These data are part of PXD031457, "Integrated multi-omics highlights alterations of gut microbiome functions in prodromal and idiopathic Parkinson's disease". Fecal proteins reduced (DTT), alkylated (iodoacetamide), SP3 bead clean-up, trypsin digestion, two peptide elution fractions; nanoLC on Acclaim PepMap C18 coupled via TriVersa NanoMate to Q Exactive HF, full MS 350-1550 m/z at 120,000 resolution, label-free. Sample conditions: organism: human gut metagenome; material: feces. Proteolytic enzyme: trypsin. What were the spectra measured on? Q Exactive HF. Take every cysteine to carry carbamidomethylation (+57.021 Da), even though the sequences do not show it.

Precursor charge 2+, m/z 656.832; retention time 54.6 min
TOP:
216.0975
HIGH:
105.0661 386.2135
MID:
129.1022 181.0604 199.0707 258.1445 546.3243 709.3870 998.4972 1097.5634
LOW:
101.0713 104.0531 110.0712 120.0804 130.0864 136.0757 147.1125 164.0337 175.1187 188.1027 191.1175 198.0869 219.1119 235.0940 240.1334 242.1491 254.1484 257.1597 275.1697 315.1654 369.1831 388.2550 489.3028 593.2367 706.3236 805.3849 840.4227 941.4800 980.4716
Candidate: SQVGTMYGTLQK
Assignment confidence: 99%
PTMs: none
Elemental formula: C56H93N15O19S
Bond coverage: 10 of 11
Precursor neutral mass: 1311.649 Da
Peak labels: 216.0975 = b2 | 998.4972 = y9 | 546.3243 = y5 | 709.3870 = y6 | 199.0707 = b2-NH3 | 1097.5634 = y10 | 129.1022 = y1-H2O | 258.1445 = y2-NH3 | 275.1697 = y2 | 840.4227 = y7 | 147.1125 = y1 | 388.2550 = y3 | 257.1597 = y2-H2O | 101.0713 = immonium Q | 315.1654 = b3 | 136.0757 = immonium Y | 188.1027 = a2 | 489.3028 = y4 | 104.0531 = immonium M | 198.0869 = b2-H2O | 242.1491 = int(LQ) | 130.0864 = y1-NH3 | 941.4800 = y8